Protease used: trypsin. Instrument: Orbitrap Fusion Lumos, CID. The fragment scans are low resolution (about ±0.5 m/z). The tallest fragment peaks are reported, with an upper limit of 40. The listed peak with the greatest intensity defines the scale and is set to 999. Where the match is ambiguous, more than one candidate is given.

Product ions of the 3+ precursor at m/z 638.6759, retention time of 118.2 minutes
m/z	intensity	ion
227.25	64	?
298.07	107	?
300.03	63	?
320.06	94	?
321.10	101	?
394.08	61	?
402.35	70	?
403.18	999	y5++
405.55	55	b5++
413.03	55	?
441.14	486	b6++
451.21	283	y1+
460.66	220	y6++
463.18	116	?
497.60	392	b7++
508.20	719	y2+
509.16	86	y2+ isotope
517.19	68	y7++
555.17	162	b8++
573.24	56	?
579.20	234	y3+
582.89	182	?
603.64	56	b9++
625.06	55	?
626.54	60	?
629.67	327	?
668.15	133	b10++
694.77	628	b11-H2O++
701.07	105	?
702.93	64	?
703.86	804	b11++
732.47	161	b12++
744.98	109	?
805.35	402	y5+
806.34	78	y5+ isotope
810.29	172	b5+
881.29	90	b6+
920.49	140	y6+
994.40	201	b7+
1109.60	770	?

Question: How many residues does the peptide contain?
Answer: 13 residues.

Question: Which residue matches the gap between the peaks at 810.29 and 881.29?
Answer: The residue mass of alanine (A) is 71.04, which matches the gap of 71.00.

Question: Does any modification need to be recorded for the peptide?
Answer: Yes, it carries a TMTpro tag on the N-terminus, oxidation on M2 and a TMTpro tag on K13.

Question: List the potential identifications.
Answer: [+304.2071]-DM[+15.9949]GSVALDPEAGK[+304.2071]
Est. probability: 0.99

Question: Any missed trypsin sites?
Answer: None were missed.